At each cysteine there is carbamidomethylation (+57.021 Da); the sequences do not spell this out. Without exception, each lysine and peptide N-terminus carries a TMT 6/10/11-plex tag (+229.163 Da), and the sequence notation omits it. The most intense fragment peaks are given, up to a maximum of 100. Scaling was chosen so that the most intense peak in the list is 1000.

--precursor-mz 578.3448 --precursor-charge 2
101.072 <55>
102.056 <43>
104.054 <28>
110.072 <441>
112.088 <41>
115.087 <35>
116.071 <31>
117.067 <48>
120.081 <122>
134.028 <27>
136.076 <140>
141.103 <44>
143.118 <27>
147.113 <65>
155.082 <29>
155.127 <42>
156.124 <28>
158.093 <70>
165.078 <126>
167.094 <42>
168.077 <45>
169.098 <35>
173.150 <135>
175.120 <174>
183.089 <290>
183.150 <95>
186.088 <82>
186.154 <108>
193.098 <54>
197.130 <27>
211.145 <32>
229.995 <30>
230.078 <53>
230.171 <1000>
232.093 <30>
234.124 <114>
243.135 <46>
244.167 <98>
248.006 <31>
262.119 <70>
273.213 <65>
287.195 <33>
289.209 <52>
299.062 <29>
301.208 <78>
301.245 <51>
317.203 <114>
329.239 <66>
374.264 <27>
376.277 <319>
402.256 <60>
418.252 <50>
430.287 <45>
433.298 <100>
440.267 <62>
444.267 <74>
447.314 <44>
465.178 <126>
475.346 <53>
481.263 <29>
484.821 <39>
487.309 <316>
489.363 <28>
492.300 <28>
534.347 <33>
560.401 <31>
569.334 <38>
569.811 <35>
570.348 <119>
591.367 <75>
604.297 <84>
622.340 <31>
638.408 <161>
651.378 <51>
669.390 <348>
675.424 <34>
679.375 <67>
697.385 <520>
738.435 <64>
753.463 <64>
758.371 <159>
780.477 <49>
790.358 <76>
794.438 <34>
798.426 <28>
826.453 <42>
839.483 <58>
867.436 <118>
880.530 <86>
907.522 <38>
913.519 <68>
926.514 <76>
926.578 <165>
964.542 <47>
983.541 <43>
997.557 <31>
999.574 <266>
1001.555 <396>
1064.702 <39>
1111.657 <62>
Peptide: STFGTGK (fairly confident)
Elemental formula: C46[13C]8H88N10[15N]2O15 | Monoisotopic mass: 1154.6701 Da | Explained intensity: 21% | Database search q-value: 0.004 | Protein match: Catalase-peroxidase (katG, Q0K815) | Species: Cupriavidus necator | Cleavage: one end was not made by the enzyme
Matched peaks:
120.08 Imm-F
230.17 whole tag
289.21 a(1)
317.20 b(1)
376.28 y(1)
418.25 b(2)
433.30 y(2)
534.35 y(3)
569.33 prec-H2O++
591.37 y(4)
622.34 b(4)
738.44 y(5)
839.48 y(6)

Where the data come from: Sample from Cupriavidus necator H16. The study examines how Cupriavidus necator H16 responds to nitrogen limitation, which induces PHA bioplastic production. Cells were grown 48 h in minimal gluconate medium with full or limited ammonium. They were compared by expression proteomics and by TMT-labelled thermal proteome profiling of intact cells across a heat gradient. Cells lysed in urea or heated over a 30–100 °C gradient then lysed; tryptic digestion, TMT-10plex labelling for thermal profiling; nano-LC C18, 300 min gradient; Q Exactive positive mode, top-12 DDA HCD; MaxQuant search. The sample: strain: H16; material: cells. Peptides were generated by digestion with trypsin. Mass spectrometer used: Q Exactive. Fragment peaks have been charge-reduced to 1+ wherever their charge could be determined.